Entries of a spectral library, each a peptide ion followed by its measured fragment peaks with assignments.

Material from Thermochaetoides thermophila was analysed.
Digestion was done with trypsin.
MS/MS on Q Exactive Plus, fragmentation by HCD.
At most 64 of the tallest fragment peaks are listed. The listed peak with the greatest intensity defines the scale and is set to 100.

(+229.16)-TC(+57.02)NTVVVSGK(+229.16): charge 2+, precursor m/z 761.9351
110.07 5
173.15 10
173.46 23
173.47 15
175.16 5
204.09 7
230.17 71 whole tag
248.18 28
303.22 5 a1
331.22 21 b1
376.27 20 y1
397.74 6
433.29 21 y2
491.25 12 b2
507.82 6
520.33 48 y3
550.37 5
550.87 10
558.95 5
605.29 15 b3
619.40 51 y4
666.04 6
666.38 10
678.34 11 a4
694.63 5
706.34 35 b4
718.46 56 y5
729.42 5
729.49 6
729.98 6
738.33 5
739.92 19
740.10 7
740.42 20
747.43 5
752.93 36 precursor-H2O²⁺
753.42 63 precursor-NH3²⁺
777.41 16 a5
788.40 5
805.41 61 b5
817.53 21 y6
843.16 5
854.73 6
857.47 5
876.49 5
894.98 12
895.48 20
904.47 58 b6
918.58 16 y7
1003.54 49 b7
1032.62 13 y8
1064.11 5
1090.57 24 b8
1149.61 7
1165.60 7
1192.65 22 y9
1293.70 18
1317.79 5
1322.71 5
1347.71 7
1348.71 9
1364.74 27
1365.74 73
1366.74 100
Probability: 99%

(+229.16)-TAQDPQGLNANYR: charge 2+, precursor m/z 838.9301
114.72 3
114.73 1
114.84 1
158.09 1 y1-NH3
173.15 2
173.47 3
175.12 5 y1
176.16 1
230.17 9 whole tag
287.19 2
303.22 3 a1
321.15 2 y2-NH3
331.22 8 b1
338.18 1 y2
374.26 1 a2
402.25 5 b2
435.20 2 y3-NH3
464.24 3
502.32 2 a3
523.26 2 y4
530.31 7 b3
548.32 1
573.35 3
601.31 1
613.32 2
620.28 1 y5-NH3
627.33 1 b4-H2O
637.30 2 y5
644.34 3
645.34 70 b4
807.41 4 y7
816.92 2
829.92 6 precursor-H2O²⁺
830.42 12 precursor-NH3²⁺
842.45 1 a6
870.45 4 b6
927.47 4 b7
935.47 1 y8
1014.51 2
1015.50 6 y9-NH3
1032.52 100 y9
1040.56 4 b8
1147.55 4 y10
1154.60 2 b9
1225.63 2 b10
1275.61 3 y11
1339.67 2 b11
1346.64 6 y12
1447.69 3
1502.71 1
1518.73 3
1519.72 10
1522.73 8
Probability: 99%

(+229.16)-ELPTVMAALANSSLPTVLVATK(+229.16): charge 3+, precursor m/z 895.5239
104.05 10 imm(M)
136.07 4
173.46 21
173.47 22
181.10 8
185.13 6 internal AL
202.08 4 internal NS
230.17 7 whole tag
280.16 9 internal PTV-H2O
298.17 7 internal PTV
376.23 9
376.27 15 y1
385.24 10
397.07 3
411.26 12 internal LPTV
442.32 4
450.76 45
472.30 10 b2
477.32 27 y2
485.77 3
486.27 59
521.29 5
521.79 54
530.35 3 y3-H2O
548.36 39 y3
578.33 15
613.85 8
647.43 40 y4
670.40 6 b4
671.38 3
714.39 5
714.89 9
733.90 3
741.47 4 a5
760.51 27 y5
769.46 45 b5
783.50 5
805.93 3
859.58 5 y6
898.27 3
900.50 21 b6
961.63 4
964.18 4
971.54 17 b7
1039.67 7 y8-H2O
1042.58 47 b8
1056.67 5
1057.68 100 y8
1083.54 3
1155.66 20 b9
1170.76 6 y9
1226.70 10 b10
1227.70 11 b10 M+1
1228.69 5
1257.79 4 y10
1258.80 7 y10 M+1
1344.83 5 y11
1439.05 3
1458.87 7 y12
1496.79 5 b13-H2O
1529.91 4 y13
1609.89 4 b14-H2O
1627.89 4 b14
1931.34 8
Probability: 98%

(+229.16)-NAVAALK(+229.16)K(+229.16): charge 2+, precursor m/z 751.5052
110.07 16
173.46 41
173.47 35
175.12 5
230.17 70 whole tag
248.17 6
248.18 79
331.22 23
344.21 11 b1
376.27 29 y1
392.22 6
397.02 6
415.25 16 b2
429.27 7
473.33 8
504.33 6
514.32 29 b3
549.29 9
563.87 8 b7²⁺
570.38 26
579.90 8 y7²⁺
585.36 15 b4
601.39 6
617.34 16
641.42 7
656.39 10 b5
662.37 21
663.38 7
672.94 14
693.41 22
715.39 6
716.40 16
733.53 11 y2
736.77 7
737.39 7
742.50 8 precursor-H2O²⁺
742.99 19 precursor-NH3²⁺
746.05 10
769.47 14 b6
806.45 14
830.48 6
841.97 13
846.62 13 y3
853.45 6
867.51 18
917.65 15 y4
961.55 22
988.69 45 y5
990.56 7
1003.02 12
1040.09 6
1048.09 10
1048.60 17
1051.56 18
1055.59 6
1074.53 11
1087.76 8 y6
1088.77 10 y6 M+1
1126.74 6 b7
1158.80 15 y7
1202.60 11
1272.84 15
1343.87 41
1344.87 100
Probability: 99%

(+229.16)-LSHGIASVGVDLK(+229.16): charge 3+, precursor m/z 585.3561
110.07 8 imm(H)
120.08 4
143.12 2 internal GI-CO
157.10 2 internal VG
159.11 3 internal SV-CO
171.11 2 internal GI
173.47 9
187.11 2 internal SV
230.17 15 whole tag
231.10 4
240.13 2
244.13 2 internal SVG
248.18 5
270.18 12
272.12 3 internal GVD
284.18 24 b3²⁺
298.69 6
312.19 3
312.69 93 b4²⁺
315.17 2 internal ASVG
343.25 4 b1
354.73 2
355.23 50
369.23 43 b5²⁺
376.27 37 y1
390.75 2
395.74 2 b6-H2O²⁺
404.75 51 b6²⁺
430.28 8 b2
434.27 7
438.76 3
439.26 79 b7-H2O²⁺
448.26 33 b7²⁺
470.81 3
474.79 5
483.80 7
488.36 2
488.79 9 b8-H2O²⁺
489.36 56 y2
497.80 2 b8²⁺
517.30 4 b9-H2O²⁺
526.31 19 b9²⁺
539.35 3 a3
549.33 2 b3-H2O
567.35 12 b3
603.39 2
604.39 67 y3
608.33 2
624.37 41 b4
633.36 4 b11²⁺
703.46 21 y4
709.46 6 a5
737.45 15 b5
742.46 2 y5-H2O
759.48 4
760.48 100 y5
808.49 10 b6
859.54 15 y6
877.51 8 b7-H2O
895.52 5 b7
946.58 19 y7
1016.59 3
1017.61 14 y8
1051.61 3 b9
Probability: 99%